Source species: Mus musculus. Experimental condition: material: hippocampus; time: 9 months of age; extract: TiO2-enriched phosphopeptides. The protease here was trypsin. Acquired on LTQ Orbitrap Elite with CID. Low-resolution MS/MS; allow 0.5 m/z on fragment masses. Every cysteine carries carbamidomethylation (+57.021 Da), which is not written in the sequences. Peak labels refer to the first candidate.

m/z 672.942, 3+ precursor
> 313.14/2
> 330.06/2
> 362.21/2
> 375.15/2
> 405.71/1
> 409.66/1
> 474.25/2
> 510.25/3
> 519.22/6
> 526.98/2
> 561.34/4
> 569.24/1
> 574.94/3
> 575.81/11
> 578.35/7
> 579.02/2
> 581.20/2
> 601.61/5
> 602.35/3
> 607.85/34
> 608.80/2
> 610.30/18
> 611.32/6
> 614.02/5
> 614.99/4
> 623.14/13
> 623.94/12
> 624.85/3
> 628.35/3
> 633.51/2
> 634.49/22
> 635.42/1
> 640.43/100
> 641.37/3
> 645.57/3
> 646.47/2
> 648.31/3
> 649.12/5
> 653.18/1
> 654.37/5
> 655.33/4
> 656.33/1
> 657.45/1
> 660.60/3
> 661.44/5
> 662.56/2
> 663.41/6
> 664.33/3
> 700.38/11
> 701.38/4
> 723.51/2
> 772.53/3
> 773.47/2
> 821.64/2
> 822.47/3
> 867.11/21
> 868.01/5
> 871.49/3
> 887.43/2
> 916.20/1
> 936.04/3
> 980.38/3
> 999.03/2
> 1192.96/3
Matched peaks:
* 700.38 = y6
* 867.11 = y7 +S(+79.97)
* 980.38 = y8 +L
* 654.37 = b5
* 519.22 = b8^2+ +SS(+79.97)E
* 575.81 = b9^2+ +L
* 871.49 = b14^2+
* 936.04 = b15^2+ +E
* 633.51 = y11-H3PO4^2+
* 526.98 = b9-H3PO4^2+
* 610.30 = b10-H3PO4^2+
* 723.51 = b12-H3PO4^2+
* 822.47 = b14-H3PO4^2+
* 640.43 = precursor-H3PO4^3+
* 701.38 = y6 M+1
* 868.01 = y7 M+1
Likeliest peptide: SS(+79.97)RRSSS(+79.97)ELS(+79.97)PEVVEK (0.25) or S(+79.97)SRRSSS(+79.97)ELS(+79.97)PEVVEK (0.15) or SSRRS(+79.97)SS(+79.97)ELS(+79.97)PEVVEK (0.10) or SS(+79.97)RRSS(+79.97)SELS(+79.97)PEVVEK (0.10) or anything else (0.40)
Neutral mass: 2015.804 Da